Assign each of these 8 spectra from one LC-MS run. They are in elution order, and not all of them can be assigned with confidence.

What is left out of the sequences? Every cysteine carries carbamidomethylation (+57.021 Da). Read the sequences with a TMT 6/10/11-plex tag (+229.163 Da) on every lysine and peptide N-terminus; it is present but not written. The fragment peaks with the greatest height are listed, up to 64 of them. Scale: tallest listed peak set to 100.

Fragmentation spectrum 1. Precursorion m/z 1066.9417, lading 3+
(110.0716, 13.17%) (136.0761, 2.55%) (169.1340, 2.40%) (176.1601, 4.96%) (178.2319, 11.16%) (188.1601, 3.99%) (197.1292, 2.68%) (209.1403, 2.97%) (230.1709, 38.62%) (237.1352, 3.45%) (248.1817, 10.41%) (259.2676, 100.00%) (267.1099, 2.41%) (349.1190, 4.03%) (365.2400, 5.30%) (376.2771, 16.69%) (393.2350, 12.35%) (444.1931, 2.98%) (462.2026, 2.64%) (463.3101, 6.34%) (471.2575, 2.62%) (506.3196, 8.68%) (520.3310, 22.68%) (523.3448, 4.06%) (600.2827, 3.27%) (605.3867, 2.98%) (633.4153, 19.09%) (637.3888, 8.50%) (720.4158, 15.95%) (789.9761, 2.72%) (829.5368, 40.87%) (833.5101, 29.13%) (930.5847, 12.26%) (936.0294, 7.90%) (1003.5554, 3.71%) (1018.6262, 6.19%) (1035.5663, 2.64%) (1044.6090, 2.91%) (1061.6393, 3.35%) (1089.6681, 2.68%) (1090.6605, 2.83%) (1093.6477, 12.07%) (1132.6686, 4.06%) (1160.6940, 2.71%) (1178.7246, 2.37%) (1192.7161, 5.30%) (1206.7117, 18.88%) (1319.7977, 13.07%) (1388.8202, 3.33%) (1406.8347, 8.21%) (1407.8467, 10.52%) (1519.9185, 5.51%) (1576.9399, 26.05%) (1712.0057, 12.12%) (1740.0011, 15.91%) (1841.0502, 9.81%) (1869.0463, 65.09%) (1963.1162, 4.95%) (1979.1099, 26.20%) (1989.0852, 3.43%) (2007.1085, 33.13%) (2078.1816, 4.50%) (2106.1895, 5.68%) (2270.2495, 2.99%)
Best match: YIVDKEISLGYEHVYTPVLGSK as its M+1 isotope
Estimated probability: 0.99
Modified residues: only the fixed ones | Intensity explained: 60% | Bond coverage: 19 of 21
What each peak is:
110.0716 → immonium H
136.0761 → immonium Y
169.1340 → PV-CO internal
197.1292 → PV internal
209.1403 → HV-CO internal
230.1709 → whole tag
237.1352 → HV internal
267.1099 → EH internal
365.2400 → a1
376.2771 → y1
393.2350 → b1
463.3101 → y2
506.3196 → b2
520.3310 → y3
605.3867 → b3
633.4153 → y4
720.4158 → b4
829.5368 → y6
930.5847 → y7
1003.5554 → b13++
1093.6477 → y8
1178.7246 → a6
1192.7161 → y9
1206.7117 → b6
1319.7977 → b7
1388.8202 → b8-H2O
1406.8347 → b8
1407.8467 → b8 M+1
1519.9185 → b9
1576.9399 → b10
1712.0057 → a11
1740.0011 → b11
1841.0502 → a12
1869.0463 → b12
1989.0852 → b13-NH3

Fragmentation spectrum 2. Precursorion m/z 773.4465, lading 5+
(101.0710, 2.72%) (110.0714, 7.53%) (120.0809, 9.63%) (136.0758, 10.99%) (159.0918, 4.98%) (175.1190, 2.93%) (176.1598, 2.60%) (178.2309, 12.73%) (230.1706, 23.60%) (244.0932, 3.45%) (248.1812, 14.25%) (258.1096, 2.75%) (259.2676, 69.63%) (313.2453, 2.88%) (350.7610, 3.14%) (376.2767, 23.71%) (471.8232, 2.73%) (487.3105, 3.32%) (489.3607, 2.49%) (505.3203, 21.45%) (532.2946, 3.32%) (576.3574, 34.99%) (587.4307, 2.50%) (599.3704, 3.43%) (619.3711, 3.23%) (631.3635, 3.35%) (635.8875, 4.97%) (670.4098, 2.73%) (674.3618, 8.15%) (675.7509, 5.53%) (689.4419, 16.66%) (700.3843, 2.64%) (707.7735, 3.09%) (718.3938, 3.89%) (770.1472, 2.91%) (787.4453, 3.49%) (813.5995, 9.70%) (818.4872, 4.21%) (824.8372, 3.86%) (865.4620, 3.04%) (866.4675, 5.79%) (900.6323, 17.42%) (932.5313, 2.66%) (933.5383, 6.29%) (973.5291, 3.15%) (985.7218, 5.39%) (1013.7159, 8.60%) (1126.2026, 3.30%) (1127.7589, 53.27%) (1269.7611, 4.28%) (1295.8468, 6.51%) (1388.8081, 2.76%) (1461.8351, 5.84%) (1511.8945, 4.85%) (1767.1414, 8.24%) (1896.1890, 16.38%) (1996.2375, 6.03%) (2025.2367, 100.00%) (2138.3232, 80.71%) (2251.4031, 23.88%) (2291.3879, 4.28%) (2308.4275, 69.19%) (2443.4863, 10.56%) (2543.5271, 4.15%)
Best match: KIISINPANKEEIIGYASTADQELAEK as its M+1 isotope
Estimated probability: 0.98
Modified residues: only the fixed ones | Intensity explained: 71% | Bond coverage: 18 of 26
What each peak is:
101.0710 → immonium Q
136.0758 → immonium Y
230.1706 → whole tag
244.0932 → DQ internal
258.1096 → QE internal
350.7610 → b2++
376.2767 → y1
487.3105 → y2-H2O
505.3203 → y2
576.3574 → y3
587.4307 → b1
675.7509 → b12+++
689.4419 → y4
770.1472 → b15+++
813.5995 → b3
818.4872 → y5
900.6323 → b4
985.7218 → a5
1013.7159 → b5
1126.2026 → b14++
1127.7589 → b6
1295.8468 → b8
1767.1414 → b10
1896.1890 → b11
2025.2367 → b12
2138.3232 → b13
2251.4031 → b14
2291.3879 → b15-NH3
2308.4275 → b15

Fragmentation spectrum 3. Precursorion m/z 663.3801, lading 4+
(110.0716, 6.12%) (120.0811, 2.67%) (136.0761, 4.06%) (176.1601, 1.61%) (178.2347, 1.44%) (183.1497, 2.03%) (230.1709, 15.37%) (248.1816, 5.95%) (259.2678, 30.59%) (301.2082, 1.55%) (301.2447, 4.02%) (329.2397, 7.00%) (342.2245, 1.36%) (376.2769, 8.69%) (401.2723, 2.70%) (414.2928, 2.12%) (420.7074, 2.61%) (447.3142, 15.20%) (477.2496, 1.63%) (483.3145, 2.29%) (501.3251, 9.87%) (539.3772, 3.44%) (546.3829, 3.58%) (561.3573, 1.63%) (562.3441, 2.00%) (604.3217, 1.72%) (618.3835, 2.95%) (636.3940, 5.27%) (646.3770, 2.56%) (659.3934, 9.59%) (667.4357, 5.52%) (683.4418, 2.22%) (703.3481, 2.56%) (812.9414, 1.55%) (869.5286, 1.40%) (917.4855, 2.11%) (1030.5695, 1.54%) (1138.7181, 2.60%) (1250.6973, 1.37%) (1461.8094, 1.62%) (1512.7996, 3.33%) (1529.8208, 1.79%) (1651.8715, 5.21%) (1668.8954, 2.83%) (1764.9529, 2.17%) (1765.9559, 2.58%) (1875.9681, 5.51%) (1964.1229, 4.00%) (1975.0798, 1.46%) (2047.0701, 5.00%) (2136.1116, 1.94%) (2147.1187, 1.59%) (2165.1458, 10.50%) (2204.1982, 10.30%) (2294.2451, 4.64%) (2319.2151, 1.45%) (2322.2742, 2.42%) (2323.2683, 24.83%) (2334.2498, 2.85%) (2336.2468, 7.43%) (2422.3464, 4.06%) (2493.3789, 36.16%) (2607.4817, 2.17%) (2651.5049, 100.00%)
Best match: VPIQYALTYPDRLPLPDAK and a sodium ion in place of a proton (+21.982 Da), position not fixed by the fragments
Estimated probability: 0.90
What each peak is:
136.0761 → immonium Y
230.1709 → whole tag
301.2447 → a1
329.2397 → b1
376.2769 → y1
447.3142 → y2
539.3772 → b3
562.3441 → y3
659.3934 → y4
667.4357 → b4
869.5286 → y6
1138.7181 → y8
1512.7996 → b11
1651.8715 → b12-NH3
1668.8954 → b12
1764.9529 → b13-NH3
1765.9559 → b13-NH3 M+1
1975.0798 → b15-NH3
2204.1982 → b17
2322.2742 → y18

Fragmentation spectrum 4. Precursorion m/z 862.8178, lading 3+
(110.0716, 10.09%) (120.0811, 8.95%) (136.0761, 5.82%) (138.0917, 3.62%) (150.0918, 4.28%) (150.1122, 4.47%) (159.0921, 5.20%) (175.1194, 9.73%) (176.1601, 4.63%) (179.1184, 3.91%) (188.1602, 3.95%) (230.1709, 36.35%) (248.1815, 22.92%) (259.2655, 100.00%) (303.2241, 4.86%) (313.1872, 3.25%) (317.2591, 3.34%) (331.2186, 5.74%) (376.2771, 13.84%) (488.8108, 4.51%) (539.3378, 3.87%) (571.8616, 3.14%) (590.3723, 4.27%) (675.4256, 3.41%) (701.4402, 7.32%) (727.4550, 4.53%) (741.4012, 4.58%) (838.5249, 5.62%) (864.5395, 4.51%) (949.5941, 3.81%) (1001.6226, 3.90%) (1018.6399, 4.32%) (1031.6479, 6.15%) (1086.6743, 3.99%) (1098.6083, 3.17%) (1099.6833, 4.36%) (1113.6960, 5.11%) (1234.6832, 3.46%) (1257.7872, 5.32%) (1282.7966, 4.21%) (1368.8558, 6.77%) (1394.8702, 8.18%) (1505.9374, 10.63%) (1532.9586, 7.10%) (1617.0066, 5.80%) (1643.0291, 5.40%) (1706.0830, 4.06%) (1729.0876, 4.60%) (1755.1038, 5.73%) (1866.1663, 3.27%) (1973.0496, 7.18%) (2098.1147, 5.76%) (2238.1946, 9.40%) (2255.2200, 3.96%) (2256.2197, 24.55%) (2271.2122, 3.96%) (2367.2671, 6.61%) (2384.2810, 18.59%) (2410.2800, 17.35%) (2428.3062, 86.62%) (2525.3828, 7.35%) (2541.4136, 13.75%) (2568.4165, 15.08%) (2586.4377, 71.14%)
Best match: TPYKGPVEETVYQLVGGLR + a sodium ion in place of a proton (+21.982 Da) (site open)
Estimated probability: 0.25
What each peak is:
136.0761 → immonium Y
175.1194 → y1
230.1709 → whole tag
303.2241 → a1
331.2186 → b1
741.4012 → b9++
1234.6832 → y11
1973.0496 → b13
2238.1946 → y18-H2O
2256.2197 → y18
2586.4377 → p

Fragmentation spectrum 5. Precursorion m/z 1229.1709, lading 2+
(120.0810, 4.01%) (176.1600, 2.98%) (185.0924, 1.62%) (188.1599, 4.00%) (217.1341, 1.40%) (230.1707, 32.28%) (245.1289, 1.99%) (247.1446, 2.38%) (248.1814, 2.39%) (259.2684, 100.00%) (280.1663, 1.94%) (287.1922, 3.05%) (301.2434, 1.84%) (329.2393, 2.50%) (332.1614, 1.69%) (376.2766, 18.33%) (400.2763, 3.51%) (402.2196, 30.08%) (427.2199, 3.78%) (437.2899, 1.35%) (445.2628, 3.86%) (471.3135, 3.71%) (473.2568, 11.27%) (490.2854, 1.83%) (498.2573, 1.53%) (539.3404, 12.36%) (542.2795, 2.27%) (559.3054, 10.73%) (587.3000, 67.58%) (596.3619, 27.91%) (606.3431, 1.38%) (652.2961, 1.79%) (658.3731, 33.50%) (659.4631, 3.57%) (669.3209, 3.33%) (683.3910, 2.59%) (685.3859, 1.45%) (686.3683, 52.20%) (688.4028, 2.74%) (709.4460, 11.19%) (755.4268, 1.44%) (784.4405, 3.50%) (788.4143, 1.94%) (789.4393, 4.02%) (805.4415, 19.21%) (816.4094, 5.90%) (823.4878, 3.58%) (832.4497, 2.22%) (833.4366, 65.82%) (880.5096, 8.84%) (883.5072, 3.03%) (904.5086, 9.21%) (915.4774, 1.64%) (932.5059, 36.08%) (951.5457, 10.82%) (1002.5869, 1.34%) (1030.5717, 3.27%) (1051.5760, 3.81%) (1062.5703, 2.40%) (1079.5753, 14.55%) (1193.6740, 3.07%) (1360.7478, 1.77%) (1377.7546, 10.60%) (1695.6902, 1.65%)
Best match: GDANVFVFPSLEAGNIGYK as its M+1 isotope
Estimated probability: 0.99
Modified residues: only the fixed ones | Intensity explained: 76% | Bond coverage: 16 of 18
What each peak is:
120.0810 → immonium F
185.0924 → PS internal
217.1341 → FP-CO internal
230.1707 → whole tag
245.1289 → FP internal
247.1446 → VF internal
287.1922 → b1
332.1614 → FPS internal
376.2766 → y1
402.2196 → b2
427.2199 → PSLE internal
445.2628 → a3
473.2568 → b3
498.2573 → PSLEA internal
539.3404 → y2
559.3054 → a4
587.3000 → b4
596.3619 → y3
658.3731 → a5
686.3683 → b5
709.4460 → y4
805.4415 → a6
816.4094 → b6-NH3
823.4878 → y5
833.4366 → b6
880.5096 → y6
904.5086 → a7
915.4774 → b7-NH3
932.5059 → b7
951.5457 → y7
1051.5760 → a8
1062.5703 → y8-H2O
1079.5753 → b8
1193.6740 → y9
1377.7546 → y11

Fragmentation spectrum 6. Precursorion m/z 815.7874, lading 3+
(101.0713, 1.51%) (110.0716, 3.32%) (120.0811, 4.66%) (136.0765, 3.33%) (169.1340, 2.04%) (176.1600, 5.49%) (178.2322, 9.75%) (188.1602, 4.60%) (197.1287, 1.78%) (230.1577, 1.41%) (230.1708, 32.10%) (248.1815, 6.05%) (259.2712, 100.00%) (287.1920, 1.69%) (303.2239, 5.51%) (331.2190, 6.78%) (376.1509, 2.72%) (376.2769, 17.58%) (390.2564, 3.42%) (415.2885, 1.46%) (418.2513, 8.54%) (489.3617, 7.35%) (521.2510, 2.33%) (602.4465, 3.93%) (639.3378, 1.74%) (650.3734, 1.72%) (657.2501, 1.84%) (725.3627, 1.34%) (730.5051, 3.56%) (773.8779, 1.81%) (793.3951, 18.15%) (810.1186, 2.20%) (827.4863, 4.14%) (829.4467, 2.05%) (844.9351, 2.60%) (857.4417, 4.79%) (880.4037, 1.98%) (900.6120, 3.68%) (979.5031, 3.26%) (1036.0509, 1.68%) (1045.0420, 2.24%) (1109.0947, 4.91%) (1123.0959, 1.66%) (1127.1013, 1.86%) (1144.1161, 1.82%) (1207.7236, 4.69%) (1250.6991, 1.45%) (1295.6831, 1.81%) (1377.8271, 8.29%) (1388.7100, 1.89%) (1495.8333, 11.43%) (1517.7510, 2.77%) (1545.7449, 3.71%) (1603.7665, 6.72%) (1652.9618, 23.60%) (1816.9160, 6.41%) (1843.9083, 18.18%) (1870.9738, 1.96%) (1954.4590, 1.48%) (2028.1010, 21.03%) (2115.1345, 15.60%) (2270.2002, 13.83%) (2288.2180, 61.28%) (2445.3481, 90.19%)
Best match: TSPYDFQGLGVEGLQILK, carrying a sodium ion in place of a proton (+21.982 Da) at an undetermined site
Estimated probability: 0.90
What each peak is:
101.0713 → immonium Q
120.0811 → immonium F
136.0765 → immonium Y
230.1708 → whole tag
303.2239 → a1
331.2190 → b1
376.1509 → PYD internal
376.2769 → y1
390.2564 → a2
418.2513 → b2
489.3617 → y2
602.4465 → y3
730.5051 → y4
793.3951 → b5
810.1186 → p-NH3+++
900.6120 → y6
1207.7236 → y9
1377.8271 → y11
1517.7510 → a12
1545.7449 → b12
1652.9618 → y13
1843.9083 → b15
2028.1010 → y16
2115.1345 → y17
2445.3481 → p

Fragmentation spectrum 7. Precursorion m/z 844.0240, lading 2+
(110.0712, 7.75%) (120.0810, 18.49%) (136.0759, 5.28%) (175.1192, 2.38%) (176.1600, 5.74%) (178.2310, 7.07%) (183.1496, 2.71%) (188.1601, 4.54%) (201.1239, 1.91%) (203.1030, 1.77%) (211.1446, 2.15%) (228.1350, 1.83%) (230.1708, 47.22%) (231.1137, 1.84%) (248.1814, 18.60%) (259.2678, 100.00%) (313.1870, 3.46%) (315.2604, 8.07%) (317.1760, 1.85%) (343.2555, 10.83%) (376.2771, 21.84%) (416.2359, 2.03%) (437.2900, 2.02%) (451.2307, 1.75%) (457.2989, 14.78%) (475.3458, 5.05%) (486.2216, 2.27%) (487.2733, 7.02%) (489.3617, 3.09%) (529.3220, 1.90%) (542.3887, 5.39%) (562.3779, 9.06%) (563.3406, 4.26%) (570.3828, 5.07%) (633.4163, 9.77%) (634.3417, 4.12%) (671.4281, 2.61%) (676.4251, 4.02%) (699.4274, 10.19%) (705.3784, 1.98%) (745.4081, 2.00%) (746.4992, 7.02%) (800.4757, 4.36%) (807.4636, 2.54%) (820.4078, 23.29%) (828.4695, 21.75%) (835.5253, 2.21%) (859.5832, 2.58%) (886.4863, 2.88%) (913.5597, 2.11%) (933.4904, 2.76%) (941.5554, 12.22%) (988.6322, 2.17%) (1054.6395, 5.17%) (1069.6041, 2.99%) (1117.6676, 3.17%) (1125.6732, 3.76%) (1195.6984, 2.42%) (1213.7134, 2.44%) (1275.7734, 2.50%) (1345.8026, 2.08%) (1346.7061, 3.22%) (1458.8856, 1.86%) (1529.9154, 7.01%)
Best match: LNIEEIIASVK
Estimated probability: 0.99
Modified residues: only the fixed ones | Intensity explained: 44% | Bond coverage: 10 of 10 | Termini: one end was not made by the enzyme
What each peak is:
230.1708 → whole tag
315.2604 → a1
343.2555 → b1
376.2771 → y1
457.2989 → b2
475.3458 → y2
486.2216 → NIEE internal
542.3887 → a3
562.3779 → y3
570.3828 → b3
633.4163 → y4
671.4281 → a4
699.4274 → b4
746.4992 → y5
800.4757 → a5
828.4695 → b5
859.5832 → y6
913.5597 → a6
941.5554 → b6
988.6322 → y7
1054.6395 → b7
1117.6676 → y8
1125.6732 → b8

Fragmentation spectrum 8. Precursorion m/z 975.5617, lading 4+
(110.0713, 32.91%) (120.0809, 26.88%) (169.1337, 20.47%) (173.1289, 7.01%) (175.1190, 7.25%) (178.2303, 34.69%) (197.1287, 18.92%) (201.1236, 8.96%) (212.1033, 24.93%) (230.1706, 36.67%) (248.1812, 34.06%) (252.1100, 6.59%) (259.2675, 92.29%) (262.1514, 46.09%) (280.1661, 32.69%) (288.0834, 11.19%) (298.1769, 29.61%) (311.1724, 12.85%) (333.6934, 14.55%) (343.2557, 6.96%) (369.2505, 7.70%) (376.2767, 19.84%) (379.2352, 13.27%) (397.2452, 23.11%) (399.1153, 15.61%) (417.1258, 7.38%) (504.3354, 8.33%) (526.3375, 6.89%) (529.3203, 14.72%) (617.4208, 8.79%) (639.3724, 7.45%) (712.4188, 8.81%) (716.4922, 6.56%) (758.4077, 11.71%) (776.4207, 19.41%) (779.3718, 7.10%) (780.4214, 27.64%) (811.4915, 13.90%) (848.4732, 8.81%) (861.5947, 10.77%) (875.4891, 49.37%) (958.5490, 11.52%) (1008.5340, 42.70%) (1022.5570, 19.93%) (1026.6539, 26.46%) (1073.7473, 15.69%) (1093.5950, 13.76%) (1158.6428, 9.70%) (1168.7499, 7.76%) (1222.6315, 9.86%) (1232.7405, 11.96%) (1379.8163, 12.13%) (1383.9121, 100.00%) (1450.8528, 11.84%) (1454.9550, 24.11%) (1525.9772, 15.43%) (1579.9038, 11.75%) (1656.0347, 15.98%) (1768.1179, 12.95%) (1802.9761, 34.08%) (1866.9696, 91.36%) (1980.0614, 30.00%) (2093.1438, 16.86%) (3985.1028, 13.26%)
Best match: IGM(+15.99)TQVFAEN(+0.98)GDLIPVTVIEAAPNVVLQKK
Estimated probability: 0.65
Alternatives: IGM(+15.99)TQVFAENGDLIPVTVIEAAPNVVLQKK as its M+1 isotope (0.25)
Either deamidation, or the instrument picked a heavier isotope.
What each peak is, taking the likeliest candidate:
120.0809 → immonium F
230.1706 → whole tag
280.1661 → PVT-H2O internal
288.0834 → N(+0.98)GD internal
298.1769 → PVT internal
311.1724 → PNV internal
343.2557 → b1
376.2767 → y1
397.2452 → PVTV internal
417.1258 → EN(+0.98)GD internal
639.3724 → PVTVIE internal
712.4188 → b5-CH4SO
758.4077 → b5-H2O
776.4207 → b5
811.4915 → b6-CH4SO
861.5947 → y3
875.4891 → b6
1022.5570 → b7
1073.7473 → y5
1093.5950 → b8
1158.6428 → b9-CH4SO
1222.6315 → b9
1383.9121 → y8
1454.9550 → y9
1525.9772 → y10
1768.1179 → y12

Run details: Organism of origin: Bacillus subtilis PY79. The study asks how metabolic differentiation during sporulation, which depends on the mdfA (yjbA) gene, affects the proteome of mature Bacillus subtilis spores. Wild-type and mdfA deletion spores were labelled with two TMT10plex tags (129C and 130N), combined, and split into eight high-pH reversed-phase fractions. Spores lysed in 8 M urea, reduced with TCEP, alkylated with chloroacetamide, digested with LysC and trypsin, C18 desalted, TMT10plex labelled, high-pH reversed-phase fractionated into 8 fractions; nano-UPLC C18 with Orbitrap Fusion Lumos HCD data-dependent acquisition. Recorded for this sample: strain: PY79; material: mature spores; extract: high pH reversed-phase peptide fraction; fraction: 6. The peptides come from proteins digested with trypsin.